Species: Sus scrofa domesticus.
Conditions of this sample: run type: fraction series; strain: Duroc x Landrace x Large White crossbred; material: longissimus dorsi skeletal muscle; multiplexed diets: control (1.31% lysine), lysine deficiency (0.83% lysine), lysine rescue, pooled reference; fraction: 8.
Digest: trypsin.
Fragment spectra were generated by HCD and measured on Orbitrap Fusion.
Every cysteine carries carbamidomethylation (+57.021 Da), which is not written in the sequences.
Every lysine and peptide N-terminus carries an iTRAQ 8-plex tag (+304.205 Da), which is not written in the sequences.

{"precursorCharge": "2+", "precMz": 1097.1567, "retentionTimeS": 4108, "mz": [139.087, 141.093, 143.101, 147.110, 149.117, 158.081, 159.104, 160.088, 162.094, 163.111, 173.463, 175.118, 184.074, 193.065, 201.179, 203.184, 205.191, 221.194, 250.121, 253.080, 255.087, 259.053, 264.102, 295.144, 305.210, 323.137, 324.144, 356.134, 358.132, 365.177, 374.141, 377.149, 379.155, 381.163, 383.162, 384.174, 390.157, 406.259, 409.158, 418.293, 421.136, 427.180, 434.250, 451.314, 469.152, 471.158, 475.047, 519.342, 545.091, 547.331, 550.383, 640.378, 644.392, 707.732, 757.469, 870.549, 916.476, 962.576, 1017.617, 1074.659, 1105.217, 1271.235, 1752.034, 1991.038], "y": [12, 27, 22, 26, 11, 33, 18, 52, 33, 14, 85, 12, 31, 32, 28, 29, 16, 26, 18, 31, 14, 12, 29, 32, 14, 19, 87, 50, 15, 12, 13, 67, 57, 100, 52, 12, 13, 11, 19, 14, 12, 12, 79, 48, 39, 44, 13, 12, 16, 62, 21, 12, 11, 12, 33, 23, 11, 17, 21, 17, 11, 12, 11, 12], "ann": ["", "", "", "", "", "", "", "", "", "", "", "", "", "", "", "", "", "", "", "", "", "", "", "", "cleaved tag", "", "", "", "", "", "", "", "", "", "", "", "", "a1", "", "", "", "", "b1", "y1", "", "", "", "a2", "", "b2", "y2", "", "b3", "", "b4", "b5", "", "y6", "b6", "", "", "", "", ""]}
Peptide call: ELPLIFITPLSDVK, 90%
Modifications: only the fixed ones; Molecular formula: C90[13C]14H173N21[15N]2O27; Precursor error: -13.4 ppm; Intensity explained: 20%; Bond coverage: 9 of 13; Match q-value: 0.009